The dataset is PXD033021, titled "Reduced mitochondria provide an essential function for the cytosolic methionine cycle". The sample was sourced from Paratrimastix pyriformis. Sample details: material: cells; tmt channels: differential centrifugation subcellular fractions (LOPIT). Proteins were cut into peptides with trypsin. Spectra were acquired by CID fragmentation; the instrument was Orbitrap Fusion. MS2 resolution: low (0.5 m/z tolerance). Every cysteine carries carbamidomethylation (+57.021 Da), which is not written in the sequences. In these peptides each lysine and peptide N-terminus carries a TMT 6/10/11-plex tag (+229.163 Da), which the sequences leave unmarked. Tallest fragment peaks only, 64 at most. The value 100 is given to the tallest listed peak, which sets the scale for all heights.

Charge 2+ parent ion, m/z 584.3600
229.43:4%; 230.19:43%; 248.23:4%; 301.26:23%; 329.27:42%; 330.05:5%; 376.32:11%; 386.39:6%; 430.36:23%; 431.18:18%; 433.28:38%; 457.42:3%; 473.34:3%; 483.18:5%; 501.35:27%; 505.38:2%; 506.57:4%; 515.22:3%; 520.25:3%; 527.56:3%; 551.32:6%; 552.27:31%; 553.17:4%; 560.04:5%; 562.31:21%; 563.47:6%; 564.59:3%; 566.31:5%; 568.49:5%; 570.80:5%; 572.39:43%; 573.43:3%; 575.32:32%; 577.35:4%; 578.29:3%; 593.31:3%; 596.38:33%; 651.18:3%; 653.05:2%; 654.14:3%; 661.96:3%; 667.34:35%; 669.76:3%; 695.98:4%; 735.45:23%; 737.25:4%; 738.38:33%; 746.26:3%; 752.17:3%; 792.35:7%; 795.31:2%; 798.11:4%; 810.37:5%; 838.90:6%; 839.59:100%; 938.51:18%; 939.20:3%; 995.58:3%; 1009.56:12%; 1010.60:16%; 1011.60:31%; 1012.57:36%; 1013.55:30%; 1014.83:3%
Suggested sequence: VTAAYGK
Confidence: 0.99
Alternative assignments: none close
PTMs: only the fixed ones; Explained intensity: 54%; Bonds covered: 6 of 6; Protein match: Alpha-actinin A (PAPYR_10900, A0ABQ8U4V7); Species: Paratrimastix pyriformis; Measured neutral mass: 1166.705 Da
Peak assignments:
  301.26 a1
  329.27 b1
  376.32 y1
  430.36 b2
  433.28 y2
  473.34 a3
  501.35 b3
  572.39 b4
  573.43 b4 13C
  575.32 prec-H2O^2+
  596.38 y3
  667.34 y4
  735.45 b5
  738.38 y5
  839.59 y6